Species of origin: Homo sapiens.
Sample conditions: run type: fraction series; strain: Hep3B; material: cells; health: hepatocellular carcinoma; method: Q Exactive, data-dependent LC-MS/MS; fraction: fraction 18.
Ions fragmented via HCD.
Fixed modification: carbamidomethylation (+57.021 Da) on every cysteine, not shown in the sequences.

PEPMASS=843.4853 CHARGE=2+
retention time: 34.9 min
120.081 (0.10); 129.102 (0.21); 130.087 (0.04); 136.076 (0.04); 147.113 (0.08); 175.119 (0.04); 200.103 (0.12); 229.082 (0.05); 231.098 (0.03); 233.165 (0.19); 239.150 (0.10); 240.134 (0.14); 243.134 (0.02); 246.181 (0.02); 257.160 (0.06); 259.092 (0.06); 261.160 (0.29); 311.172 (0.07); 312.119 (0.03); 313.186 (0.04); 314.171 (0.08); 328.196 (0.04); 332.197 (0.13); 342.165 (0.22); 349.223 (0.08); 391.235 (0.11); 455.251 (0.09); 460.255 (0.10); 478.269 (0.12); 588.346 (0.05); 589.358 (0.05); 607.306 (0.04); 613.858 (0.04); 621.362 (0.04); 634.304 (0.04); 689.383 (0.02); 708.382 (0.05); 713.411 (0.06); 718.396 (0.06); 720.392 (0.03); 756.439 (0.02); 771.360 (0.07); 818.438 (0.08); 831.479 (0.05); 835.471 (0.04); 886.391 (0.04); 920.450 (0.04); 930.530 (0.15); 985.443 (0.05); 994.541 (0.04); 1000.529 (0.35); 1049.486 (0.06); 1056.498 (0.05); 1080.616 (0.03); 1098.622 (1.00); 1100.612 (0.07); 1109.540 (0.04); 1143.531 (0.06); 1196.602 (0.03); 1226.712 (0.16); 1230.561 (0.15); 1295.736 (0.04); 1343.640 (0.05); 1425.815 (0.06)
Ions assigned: {"y1 +K": 147.113, "y3 +PF": 391.235, "y4 +S": 478.269, "y5 +E": 607.306, "y6 +L": 720.392, "y8 +PL": 930.530, "y10 +PA": 1098.622, "y11 +K": 1226.712, "y11^2": 613.858, "y13 +AQ": 1425.815, "y13^2": 713.411, "b2 +FL": 261.160, "b3 +A": 332.197, "b4 +Q": 460.255, "b5 +K": 588.346, "b7 +PA": 756.439, "b12": 1295.736, "y1-18": 129.102, "y1-17": 130.087, "y10-18": 1080.616, "a2": 233.165, "int. AQ": 200.103, "int. LE": 243.134, "int. QK": 257.160, "int. LAQ": 313.186, "int. AQK": 328.196, "int. PAPLLE": 621.362, "immonium F": 120.081}
Ranking: {"FLAQKPAPLLESPFK": 0.99}
Modified residues: none
Theoretical neutral mass: 1684.9552 Da
Bond coverage: 10 of 14
Taxon: Homo sapiens